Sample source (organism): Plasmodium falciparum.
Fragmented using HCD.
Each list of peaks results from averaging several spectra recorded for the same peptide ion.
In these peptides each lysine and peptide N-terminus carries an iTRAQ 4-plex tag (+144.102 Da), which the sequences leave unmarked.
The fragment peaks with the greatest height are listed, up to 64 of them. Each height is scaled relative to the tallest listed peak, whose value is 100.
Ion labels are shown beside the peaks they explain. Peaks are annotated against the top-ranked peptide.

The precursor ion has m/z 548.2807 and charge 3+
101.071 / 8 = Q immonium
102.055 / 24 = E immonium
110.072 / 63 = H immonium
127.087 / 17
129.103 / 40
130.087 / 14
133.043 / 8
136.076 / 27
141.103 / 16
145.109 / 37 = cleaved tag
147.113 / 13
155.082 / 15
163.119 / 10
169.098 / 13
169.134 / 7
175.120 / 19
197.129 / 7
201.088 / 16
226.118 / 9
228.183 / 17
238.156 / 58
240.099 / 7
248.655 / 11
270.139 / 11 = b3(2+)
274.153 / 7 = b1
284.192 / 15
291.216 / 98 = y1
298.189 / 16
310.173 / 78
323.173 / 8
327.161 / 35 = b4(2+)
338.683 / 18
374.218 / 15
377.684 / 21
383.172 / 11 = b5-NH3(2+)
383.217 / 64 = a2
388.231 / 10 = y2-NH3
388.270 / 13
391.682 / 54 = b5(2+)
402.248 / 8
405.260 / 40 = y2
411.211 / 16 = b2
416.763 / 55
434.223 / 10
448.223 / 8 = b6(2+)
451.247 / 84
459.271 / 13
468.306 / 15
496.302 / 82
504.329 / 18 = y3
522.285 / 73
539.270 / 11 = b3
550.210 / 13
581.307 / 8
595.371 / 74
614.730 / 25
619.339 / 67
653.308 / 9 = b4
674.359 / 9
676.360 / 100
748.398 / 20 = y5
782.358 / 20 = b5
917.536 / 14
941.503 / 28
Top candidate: EHQNELEDVNK (confidence 99%)
Formula: C63[13C]6H111N19[15N]2O25; Calculated monoisotopic mass: 1641.8202 Da; Intensity explained: 32%; Bond coverage: 9 of 10